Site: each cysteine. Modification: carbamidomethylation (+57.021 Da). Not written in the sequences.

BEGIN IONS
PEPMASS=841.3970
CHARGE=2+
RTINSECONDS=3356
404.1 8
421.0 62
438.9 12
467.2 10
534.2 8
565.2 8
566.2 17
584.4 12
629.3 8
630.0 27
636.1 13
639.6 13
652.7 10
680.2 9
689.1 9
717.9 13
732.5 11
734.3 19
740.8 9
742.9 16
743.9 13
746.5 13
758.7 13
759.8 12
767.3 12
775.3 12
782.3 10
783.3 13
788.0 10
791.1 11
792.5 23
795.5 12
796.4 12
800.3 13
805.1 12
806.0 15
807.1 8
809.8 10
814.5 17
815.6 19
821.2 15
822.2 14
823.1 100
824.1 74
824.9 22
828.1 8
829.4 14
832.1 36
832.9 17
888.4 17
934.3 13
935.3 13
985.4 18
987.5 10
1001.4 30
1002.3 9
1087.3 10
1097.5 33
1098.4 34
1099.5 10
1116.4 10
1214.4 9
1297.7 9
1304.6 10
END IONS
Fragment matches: 534.2: y5+, 775.3: y7+ +QL, 888.4: y8+ +I, 987.5: y9+ +V, 1116.4: y10+ +E, 566.2: b5+, 629.3: y6-H2O+, 832.1: precursor-H2O++
Candidate peptides:
1. FSSDEEVIQLANDSK (90%)

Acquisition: The peptides come from proteins digested with trypsin. The peptide ions were fragmented by CID. MS2 resolution: low (0.5 m/z tolerance).